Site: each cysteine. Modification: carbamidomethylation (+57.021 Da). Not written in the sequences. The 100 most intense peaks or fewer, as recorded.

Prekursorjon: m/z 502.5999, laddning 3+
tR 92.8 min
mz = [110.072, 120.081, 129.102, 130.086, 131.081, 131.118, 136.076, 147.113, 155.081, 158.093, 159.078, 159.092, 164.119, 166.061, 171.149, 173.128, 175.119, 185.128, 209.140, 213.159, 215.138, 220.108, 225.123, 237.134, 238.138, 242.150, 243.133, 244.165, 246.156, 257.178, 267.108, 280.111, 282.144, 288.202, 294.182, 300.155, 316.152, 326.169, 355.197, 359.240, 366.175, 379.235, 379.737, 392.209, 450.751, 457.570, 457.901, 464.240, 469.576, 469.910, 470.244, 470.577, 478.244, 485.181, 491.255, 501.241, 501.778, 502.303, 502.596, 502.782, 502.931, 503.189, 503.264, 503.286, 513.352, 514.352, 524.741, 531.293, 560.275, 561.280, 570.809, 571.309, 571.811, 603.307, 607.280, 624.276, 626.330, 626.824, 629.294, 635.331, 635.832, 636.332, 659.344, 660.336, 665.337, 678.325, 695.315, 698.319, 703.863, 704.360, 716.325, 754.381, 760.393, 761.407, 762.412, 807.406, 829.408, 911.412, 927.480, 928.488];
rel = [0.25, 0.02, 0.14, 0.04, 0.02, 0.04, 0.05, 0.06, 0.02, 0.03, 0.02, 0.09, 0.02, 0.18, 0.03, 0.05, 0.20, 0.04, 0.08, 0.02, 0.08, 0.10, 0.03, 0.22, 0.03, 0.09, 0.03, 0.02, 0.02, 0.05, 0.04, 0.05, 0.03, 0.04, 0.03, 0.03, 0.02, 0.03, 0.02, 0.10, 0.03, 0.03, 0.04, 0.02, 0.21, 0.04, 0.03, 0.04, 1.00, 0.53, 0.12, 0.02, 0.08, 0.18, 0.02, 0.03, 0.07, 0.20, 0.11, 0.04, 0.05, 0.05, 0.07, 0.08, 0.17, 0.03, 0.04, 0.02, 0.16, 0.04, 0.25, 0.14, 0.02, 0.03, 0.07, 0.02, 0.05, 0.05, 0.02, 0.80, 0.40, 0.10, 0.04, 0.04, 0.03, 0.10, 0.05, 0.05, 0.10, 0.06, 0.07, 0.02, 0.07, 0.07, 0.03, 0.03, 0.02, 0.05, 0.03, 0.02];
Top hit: VHEGRPNIEDAIR 99%
Formula: C63H104N22O21 | Residues the ladder does not order: G4-R5, P6-I8, E9-D10
Annotation:
mz,ion
110.072,H immonium
158.093,y1-17
175.119,y1
209.140,a2
237.134,b2
238.138,b2 iso1
288.202,y2
300.155,int. DAI
359.240,y3
366.175,b3
464.240,y8^2
469.576,y12^3
469.910,y12^3 iso1
470.244,y12^3 iso2
470.577,y12^3 iso3
502.596,precursor^3
502.931,precursor^3 iso1
503.264,precursor^3 iso2
570.809,y10^2
571.309,y10^2 iso1
571.811,y10^2 iso2
603.307,y5
626.330,y11-18^2
626.824,y11-17^2
635.331,y11^2
635.832,y11^2 iso1
636.332,y11^2 iso2
703.863,y12^2
704.360,y12^2 iso1
927.480,y8
928.488,y8 iso1

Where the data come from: The enzyme used for digestion was trypsin. The measurements used Q Exactive as the mass spectrometer and HCD for fragmentation.